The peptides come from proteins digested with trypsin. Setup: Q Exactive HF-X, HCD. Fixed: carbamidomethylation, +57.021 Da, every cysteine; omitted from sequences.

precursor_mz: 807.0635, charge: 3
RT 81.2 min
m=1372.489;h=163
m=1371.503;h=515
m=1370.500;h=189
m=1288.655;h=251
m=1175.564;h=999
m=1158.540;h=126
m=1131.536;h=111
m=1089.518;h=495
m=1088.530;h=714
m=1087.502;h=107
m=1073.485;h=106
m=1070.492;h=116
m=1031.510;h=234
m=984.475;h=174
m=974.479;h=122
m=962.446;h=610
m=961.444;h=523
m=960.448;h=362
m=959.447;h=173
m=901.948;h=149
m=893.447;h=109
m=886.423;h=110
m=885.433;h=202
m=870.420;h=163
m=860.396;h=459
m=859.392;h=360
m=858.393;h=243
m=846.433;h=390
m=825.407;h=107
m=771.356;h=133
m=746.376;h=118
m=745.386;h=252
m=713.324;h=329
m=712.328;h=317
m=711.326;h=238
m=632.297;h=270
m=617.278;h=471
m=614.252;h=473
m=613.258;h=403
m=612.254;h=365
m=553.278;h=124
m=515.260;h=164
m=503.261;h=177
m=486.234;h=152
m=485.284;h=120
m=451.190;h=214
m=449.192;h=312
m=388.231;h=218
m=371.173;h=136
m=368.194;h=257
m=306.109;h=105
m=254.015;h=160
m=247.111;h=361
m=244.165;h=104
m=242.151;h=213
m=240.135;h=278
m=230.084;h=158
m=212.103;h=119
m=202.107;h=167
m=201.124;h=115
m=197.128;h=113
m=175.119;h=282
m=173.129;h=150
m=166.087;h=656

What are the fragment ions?
175.12 y1; 388.23 y4; 503.26 y5; 632.30 y6; 745.39 y7; 846.43 y8; 974.48 y9; 1031.51 y10; 1088.53 y11; 1175.56 y12; 1288.66 y13; 901.95 y18++; 247.11 b2; 486.23 b5; 617.28 b6; 771.36 b8; 870.42 b9; 984.48 b10; 1131.54 b11; 1158.54 y12-NH3; 893.45 y18-NH3++; 553.28 b6-CH4SO; 240.14 int(PAA); 368.19 int(PGVN); 371.17 int(PAAM); 515.26 int(PGVNF)

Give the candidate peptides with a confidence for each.
VM(ox)PAAMPGVNFLSGGQTLEDAAAR (99%)

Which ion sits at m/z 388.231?
m/z 388.231 is due to y4, that is, the last 4 residues (AAAR), charge 1+.